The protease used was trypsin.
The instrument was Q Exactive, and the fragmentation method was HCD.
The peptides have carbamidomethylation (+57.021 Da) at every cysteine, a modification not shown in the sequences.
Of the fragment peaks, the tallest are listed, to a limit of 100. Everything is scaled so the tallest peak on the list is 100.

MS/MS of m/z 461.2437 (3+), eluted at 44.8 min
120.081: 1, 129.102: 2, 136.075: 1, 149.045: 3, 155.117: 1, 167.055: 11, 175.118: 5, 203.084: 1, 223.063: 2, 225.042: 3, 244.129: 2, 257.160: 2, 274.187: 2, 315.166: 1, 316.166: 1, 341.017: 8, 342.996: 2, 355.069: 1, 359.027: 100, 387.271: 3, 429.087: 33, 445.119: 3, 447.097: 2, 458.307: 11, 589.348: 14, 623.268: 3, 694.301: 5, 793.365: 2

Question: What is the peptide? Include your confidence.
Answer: {"KDTYDAVMALVR": "99%"}

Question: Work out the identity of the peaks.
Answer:
m/z 589.348: y5
m/z 458.307: y4
m/z 175.118: y1
m/z 694.301: b6
m/z 387.271: y3
m/z 623.268: b5
m/z 793.365: b7
m/z 257.160: y2-17
m/z 274.187: y2
m/z 244.129: b2
m/z 316.166: internal MAL
m/z 136.075: immonium Y

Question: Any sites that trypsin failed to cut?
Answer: It contains 1, located after K1.

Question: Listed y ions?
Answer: y1, y2, y3, y4 and y5.

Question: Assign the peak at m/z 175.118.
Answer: m/z 175.118 is assigned as y1, that is, the last residue (R), charge 1+.

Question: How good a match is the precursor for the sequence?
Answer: The calculated m/z comes out at 461.2430, for an error of +1.5 ppm.